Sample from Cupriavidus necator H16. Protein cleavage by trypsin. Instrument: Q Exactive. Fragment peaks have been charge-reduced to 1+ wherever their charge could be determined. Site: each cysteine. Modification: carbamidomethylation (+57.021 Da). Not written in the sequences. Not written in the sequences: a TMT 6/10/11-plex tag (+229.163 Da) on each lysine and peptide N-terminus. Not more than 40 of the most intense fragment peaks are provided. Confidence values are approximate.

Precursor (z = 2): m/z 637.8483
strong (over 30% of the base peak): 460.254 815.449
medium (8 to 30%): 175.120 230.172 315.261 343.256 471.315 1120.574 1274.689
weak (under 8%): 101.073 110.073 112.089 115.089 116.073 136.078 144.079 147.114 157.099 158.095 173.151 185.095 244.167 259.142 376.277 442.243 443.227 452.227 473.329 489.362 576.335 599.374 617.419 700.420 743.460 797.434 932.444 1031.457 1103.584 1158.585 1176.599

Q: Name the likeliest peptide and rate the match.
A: IQQTDPSTR
Posterior probability: 99%
Competing matches: none

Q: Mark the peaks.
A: imm(R-NH3) at 112.089, int. PS-CO at 157.099, y_1-NH3 at 158.095, y_1 at 175.120, int. PS at 185.095, cleaved tag at 230.172, y_2-NH3 at 259.142, a_1 at 315.261, b_1 at 343.256, y_4-H2O at 442.243, y_4-NH3 at 443.227, y_4 at 460.254, b_2 at 471.315, b_3 at 599.374, b_4 at 700.420, b_5-H2O at 797.434, b_5 at 815.449, y_8 at 932.444, parent at 1274.689